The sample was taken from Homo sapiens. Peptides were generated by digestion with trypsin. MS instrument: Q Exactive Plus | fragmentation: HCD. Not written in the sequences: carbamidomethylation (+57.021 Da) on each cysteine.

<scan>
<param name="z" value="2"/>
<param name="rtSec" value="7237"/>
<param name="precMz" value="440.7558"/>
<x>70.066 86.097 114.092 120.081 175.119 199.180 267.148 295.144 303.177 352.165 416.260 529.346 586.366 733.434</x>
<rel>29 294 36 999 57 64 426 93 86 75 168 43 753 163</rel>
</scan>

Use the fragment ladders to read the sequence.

Converting the precursor at m/z 440.7558 (2+) to neutral mass gives 879.497 Da.

y series from the C-terminal end, starting value H2O + H+ (19.018):
y1 175.119: +156.101 = R
y? 303.177: +128.058 = a gap that may be Q, or A + G (this step gives no order)
y? 416.260: +113.083 = L/I
y? 529.346: +113.086 = L/I
y? 586.366: +57.020 = G
y? 733.434: +147.068 = F
Final y -> MH+: 147.07 = F

b-ion ladder, read starting at the N-terminus, from a single proton (1.007):
b2 295.144: +294.137 = perhaps F + F
b3 352.165: +57.021 = G

These steps get as far as FFGLL(128.058 Da)R, leaving the gaps open. Any L could be I.

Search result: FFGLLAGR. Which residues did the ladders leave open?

128.058: AG, 128.059 by calculation
Peptide mass: 879.497 Da (calculated).

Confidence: high, 99%
Annotation:
imm(L/I): 86.10
imm(F): 120.08
y_1+: 175.12
a_2+: 267.15
b_2+: 295.14
y_3+: 303.18
b_3+: 352.17
y_4+: 416.26
y_5+: 529.35
y_6+: 586.37
y_7+: 733.43